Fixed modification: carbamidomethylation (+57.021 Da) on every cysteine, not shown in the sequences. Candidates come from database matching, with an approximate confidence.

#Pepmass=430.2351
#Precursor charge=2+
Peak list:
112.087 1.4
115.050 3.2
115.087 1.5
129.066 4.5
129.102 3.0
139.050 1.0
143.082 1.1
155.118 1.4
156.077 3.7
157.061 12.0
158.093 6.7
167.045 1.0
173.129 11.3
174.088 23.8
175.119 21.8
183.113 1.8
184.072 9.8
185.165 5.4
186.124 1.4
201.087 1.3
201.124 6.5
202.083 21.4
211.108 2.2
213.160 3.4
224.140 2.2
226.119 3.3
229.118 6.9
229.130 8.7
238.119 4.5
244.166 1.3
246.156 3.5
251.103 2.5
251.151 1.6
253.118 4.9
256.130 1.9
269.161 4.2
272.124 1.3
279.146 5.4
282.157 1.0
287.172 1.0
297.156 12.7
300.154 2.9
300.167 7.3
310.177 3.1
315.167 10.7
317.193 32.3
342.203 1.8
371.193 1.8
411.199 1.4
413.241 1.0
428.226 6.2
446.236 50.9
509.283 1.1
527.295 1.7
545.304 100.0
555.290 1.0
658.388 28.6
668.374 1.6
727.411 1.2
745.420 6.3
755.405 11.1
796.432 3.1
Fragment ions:
545.30,y5
446.24,y4
317.19,y3
658.39,y6
174.09,a2
175.12,y1
202.08,b2
297.16,b3-H2O
173.13,SI-CO internal
315.17,b3
184.07,b2-H2O
229.13,y2-NH3
300.17,y3-NH3
229.12,VE internal
158.09,y1-NH3
201.12,SI internal
745.42,y7
428.23,y4-H2O
185.17,IV-CO internal
246.16,y2
213.16,IV internal
300.15,VEA internal
211.11,VE-H2O internal
342.20,IVE internal
183.11,SI-H2O internal
371.19,VEAA internal
527.30,y5-H2O
115.09,AA-CO internal
112.09,R-NH3 immonium
201.09,EA internal
272.12,EAA internal
727.41,y7-H2O
143.08,AA internal
413.24,IVEA internal
287.17,a3
Best match: NSIVEAAR (0.99)
Mods: none
Molecular formula: C35H62N12O13
Intensity explained: 82%
Cleavages seen: 7 of 7
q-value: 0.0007
Species: Caenorhabditis elegans
Order not fixed by the main ion series: none

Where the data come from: The origin of the sample is Caenorhabditis elegans. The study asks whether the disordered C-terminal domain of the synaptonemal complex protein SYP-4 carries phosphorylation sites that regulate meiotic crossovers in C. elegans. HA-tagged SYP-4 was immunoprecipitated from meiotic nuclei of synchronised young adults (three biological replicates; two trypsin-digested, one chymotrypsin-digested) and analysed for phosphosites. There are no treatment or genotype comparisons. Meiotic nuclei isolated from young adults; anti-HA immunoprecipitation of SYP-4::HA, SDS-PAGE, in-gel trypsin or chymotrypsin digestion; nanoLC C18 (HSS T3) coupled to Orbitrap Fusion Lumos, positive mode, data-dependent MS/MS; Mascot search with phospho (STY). Conditions of this sample: strain: syp-4::ha(ie29); gfp::cosa-1(meIs8); genotype: HA-tagged SYP-4, GFP-tagged COSA-1; material: meiotic nuclei from germline; time: young adult (48 hours after L1); medium: peptone-enriched nematode growth medium with E. coli OP50; treatment: bait: anti-HA antibody (SYP-4::HA); extract: anti-HA immunoprecipitation, in-gel digestion. Proteolysis: chymotrypsin.